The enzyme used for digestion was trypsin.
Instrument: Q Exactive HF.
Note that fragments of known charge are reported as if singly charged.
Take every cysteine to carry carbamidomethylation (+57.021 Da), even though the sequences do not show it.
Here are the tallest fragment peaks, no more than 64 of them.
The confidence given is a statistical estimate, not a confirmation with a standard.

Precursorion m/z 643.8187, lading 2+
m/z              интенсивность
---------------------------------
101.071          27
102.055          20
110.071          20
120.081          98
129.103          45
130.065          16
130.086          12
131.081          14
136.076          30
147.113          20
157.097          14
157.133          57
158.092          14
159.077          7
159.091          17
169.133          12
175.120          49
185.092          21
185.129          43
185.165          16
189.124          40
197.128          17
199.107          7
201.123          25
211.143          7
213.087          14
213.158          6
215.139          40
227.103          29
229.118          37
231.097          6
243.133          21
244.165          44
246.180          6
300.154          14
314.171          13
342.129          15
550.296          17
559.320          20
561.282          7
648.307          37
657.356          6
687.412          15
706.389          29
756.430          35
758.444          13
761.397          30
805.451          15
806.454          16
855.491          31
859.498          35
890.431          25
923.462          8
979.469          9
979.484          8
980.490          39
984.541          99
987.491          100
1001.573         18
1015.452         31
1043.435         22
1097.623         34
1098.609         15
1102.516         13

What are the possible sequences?
ALDPELSAWER
Assignment confidence: 90%

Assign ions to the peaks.
y1 175.120
y4 561.282
y5 648.307
y6 761.397
y7 890.431
y8 987.491
y9 1102.516
b2 185.129
b3 300.154
y1-NH3 158.092
a2 157.133
internal-DPE 342.129
immonium E 102.055
immonium W 159.091